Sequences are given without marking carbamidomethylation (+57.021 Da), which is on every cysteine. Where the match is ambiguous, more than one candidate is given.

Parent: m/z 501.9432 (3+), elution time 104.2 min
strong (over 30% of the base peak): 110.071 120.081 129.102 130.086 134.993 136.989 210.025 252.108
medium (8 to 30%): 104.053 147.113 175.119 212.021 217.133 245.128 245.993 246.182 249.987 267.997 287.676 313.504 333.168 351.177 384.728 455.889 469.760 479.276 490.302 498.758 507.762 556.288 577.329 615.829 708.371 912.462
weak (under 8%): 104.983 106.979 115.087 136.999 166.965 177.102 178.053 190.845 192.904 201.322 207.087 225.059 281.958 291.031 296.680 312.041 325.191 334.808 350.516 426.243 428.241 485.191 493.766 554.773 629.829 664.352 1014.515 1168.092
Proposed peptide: HNVKLGFMSPFVK
Est. probability: 99%
Next best: none found
Mods: none
Formula: C71H110N18O16S
Monoisotopic mass: 1502.8068 Da
Intensity explained: 52%
Bonds covered: 11 of 12
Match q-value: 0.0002
Explained peaks: y1 = 147.113 | y2 = 246.182 | y4 = 490.302 | y5 = 577.329 | y6 = 708.371 | y8 = 912.462 | b2 = 252.108 | b3 = 351.177 | b4 = 479.276 | b5++ = 296.680 | b6++ = 325.191 | b9 = 1014.515 | b9++ = 507.762 | b10++ = 556.288 | b11++ = 629.829 | y1-H2O = 129.102 | y1-NH3 = 130.086 | b3-H2O = 333.168 | b5-H2O++ = 287.676 | b9-H2O++ = 498.758 | internal-PF-CO = 217.133 | internal-PF = 245.128 | immonium M = 104.053 | immonium H = 110.071 | immonium F = 120.081

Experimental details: The study's record names Leishmania tarentolae and Trypanosoma cruzi cruzi. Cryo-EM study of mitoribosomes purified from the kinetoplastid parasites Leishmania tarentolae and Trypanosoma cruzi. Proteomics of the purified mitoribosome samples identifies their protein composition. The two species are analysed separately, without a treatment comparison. The protease here was trypsin. Spectra were acquired on Q Exactive.